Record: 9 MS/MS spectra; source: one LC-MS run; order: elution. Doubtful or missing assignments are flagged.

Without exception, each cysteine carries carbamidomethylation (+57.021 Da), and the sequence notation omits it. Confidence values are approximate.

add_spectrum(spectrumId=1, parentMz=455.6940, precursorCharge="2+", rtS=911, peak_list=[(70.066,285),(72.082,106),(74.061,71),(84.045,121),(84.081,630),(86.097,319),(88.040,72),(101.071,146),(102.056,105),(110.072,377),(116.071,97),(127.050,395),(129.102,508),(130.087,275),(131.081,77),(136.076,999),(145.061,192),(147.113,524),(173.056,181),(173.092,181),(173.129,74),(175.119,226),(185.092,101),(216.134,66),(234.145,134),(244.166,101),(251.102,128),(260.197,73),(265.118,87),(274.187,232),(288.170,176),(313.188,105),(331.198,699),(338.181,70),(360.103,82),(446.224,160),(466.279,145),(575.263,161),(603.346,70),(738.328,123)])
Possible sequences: {"GDYEDPSK": "almost certain"}
Modified residues: none; Precursor error: +2.0 ppm; Bond coverage: 6 of 7; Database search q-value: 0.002
Fragment ions:
70.066 → imm(P)
84.045 → imm(E-18)
84.081 → imm(K-17)
88.040 → imm(D)
102.056 → imm(E)
129.102 → y1-18
130.087 → y1-17
136.076 → imm(Y)
145.061 → a2
147.113 → y1
173.056 → b2
185.092 → internal PS
216.134 → y2-18
234.145 → y2
313.188 → y3-18
331.198 → y3
446.224 → y4
575.263 → y5
738.328 → y6

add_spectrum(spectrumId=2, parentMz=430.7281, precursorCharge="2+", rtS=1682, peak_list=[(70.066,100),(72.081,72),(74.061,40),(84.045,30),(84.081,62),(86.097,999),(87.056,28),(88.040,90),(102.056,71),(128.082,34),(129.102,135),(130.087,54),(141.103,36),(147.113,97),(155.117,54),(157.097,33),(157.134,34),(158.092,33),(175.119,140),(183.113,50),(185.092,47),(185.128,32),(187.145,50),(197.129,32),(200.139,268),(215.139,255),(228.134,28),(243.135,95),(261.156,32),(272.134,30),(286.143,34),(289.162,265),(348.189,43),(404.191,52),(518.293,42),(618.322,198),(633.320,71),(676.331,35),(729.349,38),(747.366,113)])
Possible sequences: {"IETLDNR": "highly likely"}
Modified residues: none; Precursor error: +2.0 ppm; Bond coverage: 5 of 6; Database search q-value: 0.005
Fragment ions:
74.061 → imm(T)
84.045 → imm(E-18)
86.097 → imm(L/I)
87.056 → imm(N)
88.040 → imm(D)
102.056 → imm(E)
158.092 → y1-17
175.119 → y1
215.139 → a2
243.135 → b2
272.134 → y2-17
289.162 → y2
404.191 → y3
618.322 → y5
729.349 → y6-18
747.366 → y6

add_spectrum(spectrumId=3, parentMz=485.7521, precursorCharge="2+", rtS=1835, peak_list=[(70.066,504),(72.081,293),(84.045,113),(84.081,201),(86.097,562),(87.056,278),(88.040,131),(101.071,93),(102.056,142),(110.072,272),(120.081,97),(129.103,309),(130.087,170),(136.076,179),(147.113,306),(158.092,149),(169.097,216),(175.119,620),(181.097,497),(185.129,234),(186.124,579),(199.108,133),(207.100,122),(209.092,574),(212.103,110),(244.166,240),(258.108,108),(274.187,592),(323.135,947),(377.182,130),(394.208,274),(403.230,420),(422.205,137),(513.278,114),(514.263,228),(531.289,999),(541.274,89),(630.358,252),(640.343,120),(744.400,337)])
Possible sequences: {"EPNVQEVR": "almost certain"}
Modified residues: none; Precursor error: +1.7 ppm; Bond coverage: 6 of 7; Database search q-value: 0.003
Fragment ions:
70.066 → imm(P)
72.081 → imm(V)
84.045 → imm(E-18)
87.056 → imm(N)
101.071 → imm(Q)
102.056 → a1
158.092 → y1-17
175.119 → y1
199.108 → a2
209.092 → b2-18
212.103 → internal PN
258.108 → internal QE
274.187 → y2
323.135 → b3-18
403.230 → y3
422.205 → b4-18
513.278 → y4-18
514.263 → y4-17
531.289 → y4
630.358 → y5
744.400 → y6

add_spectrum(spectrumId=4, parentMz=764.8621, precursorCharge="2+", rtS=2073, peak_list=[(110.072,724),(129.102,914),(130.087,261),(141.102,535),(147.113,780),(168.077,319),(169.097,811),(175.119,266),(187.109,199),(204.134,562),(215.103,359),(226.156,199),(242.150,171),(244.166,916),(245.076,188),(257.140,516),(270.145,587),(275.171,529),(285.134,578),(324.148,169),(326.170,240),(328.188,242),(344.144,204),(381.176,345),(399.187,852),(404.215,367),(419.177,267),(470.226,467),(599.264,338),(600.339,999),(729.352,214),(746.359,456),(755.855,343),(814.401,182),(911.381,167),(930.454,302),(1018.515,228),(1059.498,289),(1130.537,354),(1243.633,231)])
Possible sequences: no peptide assigned

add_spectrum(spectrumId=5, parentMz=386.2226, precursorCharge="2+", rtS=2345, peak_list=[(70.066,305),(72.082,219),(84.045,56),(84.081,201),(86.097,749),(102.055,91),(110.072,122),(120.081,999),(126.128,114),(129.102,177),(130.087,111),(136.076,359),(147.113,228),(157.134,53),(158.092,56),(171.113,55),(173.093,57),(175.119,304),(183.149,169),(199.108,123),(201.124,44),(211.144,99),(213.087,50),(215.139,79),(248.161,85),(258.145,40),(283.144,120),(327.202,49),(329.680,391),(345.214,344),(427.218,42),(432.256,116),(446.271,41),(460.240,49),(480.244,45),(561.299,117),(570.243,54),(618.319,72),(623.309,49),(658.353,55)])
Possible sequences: {"LPDGITR": "about even"}
Fragment ions:
70.066 → imm(P)
86.097 → imm(L/I)
158.092 → y1-17
175.119 → y1
183.149 → a2
211.144 → b2
329.680 → y6(2+)
446.271 → y4
561.299 → y5
658.353 → y6

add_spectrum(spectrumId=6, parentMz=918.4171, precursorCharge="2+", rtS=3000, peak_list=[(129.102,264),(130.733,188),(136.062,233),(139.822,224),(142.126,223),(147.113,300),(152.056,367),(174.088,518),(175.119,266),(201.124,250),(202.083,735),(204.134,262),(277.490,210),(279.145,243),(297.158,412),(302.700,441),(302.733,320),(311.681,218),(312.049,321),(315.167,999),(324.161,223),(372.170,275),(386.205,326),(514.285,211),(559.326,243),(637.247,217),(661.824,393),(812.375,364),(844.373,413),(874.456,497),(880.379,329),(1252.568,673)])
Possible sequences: unassigned

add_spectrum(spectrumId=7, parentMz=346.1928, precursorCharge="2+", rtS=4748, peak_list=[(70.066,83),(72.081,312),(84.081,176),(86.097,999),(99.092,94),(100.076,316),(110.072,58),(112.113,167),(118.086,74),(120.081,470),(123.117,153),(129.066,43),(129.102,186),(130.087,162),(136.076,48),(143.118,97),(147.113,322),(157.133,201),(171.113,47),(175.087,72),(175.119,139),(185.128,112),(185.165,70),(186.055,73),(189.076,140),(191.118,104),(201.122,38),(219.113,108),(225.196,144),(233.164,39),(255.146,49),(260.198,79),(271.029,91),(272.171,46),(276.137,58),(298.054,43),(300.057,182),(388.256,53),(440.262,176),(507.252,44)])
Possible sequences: unidentified

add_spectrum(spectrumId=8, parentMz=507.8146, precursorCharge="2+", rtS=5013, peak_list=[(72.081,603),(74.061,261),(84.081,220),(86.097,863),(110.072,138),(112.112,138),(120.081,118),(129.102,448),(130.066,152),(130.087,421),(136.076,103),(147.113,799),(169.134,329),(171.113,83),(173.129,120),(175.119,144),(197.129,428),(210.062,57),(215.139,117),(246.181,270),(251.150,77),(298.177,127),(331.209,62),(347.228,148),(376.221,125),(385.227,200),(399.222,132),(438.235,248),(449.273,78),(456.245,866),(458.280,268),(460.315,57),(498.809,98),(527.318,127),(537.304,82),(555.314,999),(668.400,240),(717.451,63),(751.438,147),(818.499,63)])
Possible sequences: unknown

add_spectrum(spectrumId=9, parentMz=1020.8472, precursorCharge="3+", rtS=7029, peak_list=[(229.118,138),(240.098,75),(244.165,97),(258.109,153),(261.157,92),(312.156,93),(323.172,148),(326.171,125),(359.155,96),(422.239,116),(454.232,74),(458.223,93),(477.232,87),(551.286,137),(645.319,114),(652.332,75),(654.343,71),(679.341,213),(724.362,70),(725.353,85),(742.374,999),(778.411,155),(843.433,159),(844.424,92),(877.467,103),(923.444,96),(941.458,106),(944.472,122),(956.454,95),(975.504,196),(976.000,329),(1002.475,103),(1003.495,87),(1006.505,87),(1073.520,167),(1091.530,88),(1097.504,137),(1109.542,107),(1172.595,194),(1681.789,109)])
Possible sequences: no peptide assigned

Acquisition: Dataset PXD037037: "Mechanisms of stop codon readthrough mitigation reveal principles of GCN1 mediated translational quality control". Species listed for the study: Caenorhabditis elegans and Homo sapiens. Digestion protease: trypsin. MS/MS on Q Exactive HF, fragmentation by HCD.